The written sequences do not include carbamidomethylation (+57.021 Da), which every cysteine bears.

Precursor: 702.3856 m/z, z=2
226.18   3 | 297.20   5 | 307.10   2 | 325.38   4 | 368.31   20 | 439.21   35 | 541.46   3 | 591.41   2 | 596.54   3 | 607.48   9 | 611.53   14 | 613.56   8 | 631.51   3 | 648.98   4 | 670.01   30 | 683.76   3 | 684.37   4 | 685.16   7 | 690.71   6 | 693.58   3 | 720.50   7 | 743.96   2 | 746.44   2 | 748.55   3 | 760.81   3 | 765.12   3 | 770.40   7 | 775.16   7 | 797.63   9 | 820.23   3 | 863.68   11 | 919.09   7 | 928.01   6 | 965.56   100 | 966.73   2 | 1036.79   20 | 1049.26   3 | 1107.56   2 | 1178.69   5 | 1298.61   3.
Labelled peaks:
m/z 611.53: y6
m/z 797.63: y8 +SV
m/z 965.56: y10 +PA
m/z 1036.79: y11 +A
m/z 1107.56: y12 +A
m/z 1178.69: y13 +A
m/z 368.31: b4
m/z 439.21: b5 +A
m/z 607.48: b7 +PA
m/z 966.73: y10 13C
What it could be:
1. [+26.0157]-AQAAAPASVPAQAPK, probability 40%
2. other, probability 60%
Observed mass: 1402.757 Da

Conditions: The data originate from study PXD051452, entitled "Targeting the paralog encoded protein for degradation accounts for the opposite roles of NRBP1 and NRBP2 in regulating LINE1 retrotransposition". Species of origin: Homo sapiens. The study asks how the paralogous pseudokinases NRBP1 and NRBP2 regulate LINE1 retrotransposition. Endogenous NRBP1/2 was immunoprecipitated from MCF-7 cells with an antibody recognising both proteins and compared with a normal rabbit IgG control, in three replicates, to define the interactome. The sample: strain: MCF-7; material: cells; extract: immunoprecipitate, in-gel trypsin digest. Proteolysis: trypsin. Fragment tolerance: 0.5 m/z.